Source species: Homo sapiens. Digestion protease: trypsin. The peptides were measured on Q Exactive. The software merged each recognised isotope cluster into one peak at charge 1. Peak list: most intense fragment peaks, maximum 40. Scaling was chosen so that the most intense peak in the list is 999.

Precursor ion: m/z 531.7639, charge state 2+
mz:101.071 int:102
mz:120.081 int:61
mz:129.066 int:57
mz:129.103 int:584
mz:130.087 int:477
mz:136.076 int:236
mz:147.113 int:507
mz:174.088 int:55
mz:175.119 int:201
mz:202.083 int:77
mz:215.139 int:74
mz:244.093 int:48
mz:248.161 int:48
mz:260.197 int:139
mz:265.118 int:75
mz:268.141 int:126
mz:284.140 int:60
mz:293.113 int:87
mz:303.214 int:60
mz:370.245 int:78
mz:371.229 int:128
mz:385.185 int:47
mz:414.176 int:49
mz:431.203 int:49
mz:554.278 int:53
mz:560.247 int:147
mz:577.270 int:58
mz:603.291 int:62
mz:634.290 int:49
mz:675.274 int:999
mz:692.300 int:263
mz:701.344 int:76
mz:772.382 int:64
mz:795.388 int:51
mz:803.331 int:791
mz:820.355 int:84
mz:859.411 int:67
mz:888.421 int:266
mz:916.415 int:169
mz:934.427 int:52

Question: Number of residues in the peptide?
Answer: 8 residues.

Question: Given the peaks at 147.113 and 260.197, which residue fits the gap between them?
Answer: The observed gap, 113.084, agrees with the residue mass of leucine or isoleucine (L/I), 113.084.

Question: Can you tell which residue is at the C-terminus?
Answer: Lysine, i.e. K.

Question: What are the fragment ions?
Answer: imm. Q 101.071 | y1-18 129.103 | y1-17 130.087 | imm. Y 136.076 | y1 147.113 | internal DQ 244.093 | y2 260.197 | internal YE-28 265.118 | b2 268.141 | internal YE 293.113 | y3-18 370.245 | y3-17 371.229 | b3-17 414.176 | b3 431.203 | b4 560.247 | b5 675.274 | y6 795.388 | b6 803.331 | a7 888.421 | b7 916.415

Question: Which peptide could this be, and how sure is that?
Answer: (-17.03)-QRYEDQLK
How sure: near certain, 99%

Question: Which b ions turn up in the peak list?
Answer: b2, b3, b4, b5, b6 and b7.

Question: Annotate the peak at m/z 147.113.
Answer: At m/z 147.113: y1, corresponding to the last residue (K), charge 1+.